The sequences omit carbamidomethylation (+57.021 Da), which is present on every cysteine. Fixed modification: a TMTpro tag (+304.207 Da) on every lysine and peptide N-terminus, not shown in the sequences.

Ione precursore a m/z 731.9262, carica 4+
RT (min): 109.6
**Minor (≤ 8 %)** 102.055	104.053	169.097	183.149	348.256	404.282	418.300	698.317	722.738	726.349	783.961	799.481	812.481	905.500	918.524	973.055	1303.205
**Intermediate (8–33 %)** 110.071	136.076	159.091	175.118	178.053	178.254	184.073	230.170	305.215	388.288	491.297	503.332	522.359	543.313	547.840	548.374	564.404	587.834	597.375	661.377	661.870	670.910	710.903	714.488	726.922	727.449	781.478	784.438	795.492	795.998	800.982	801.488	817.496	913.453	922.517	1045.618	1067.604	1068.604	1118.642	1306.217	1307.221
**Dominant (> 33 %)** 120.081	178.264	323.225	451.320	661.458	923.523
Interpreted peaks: 451.320 [y1], 564.404 [y2], 661.458 [y3], 1067.604 [y7], 491.297 [b3(2+)], 547.840 [b4(2+)], 597.375 [b5(2+)], 670.910 [b6(2+)], 727.449 [b7(2+)], 800.982 [b8(2+)], 714.488 [y4-18], 102.055 [Imm-E], 120.081 [Imm-F], 159.091 [Imm-W], 305.215 [tag ion], 801.488 [b8(2+) 13C], 1068.604 [y7 13C]
Likeliest peptide: KEDLVFIFWAPESAPLK with a sodium ion in place of a proton (+21.982 Da) (unlocalised)
Estimated probability: 90%
Protein's organism: Mus musculus | Observed mass: 2923.676 Da

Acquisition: The sample comes from Mus musculus. Conditions of this sample: material: heart. Digestion protease: trypsin. MS instrument: Orbitrap Fusion Lumos | fragmentation: HCD.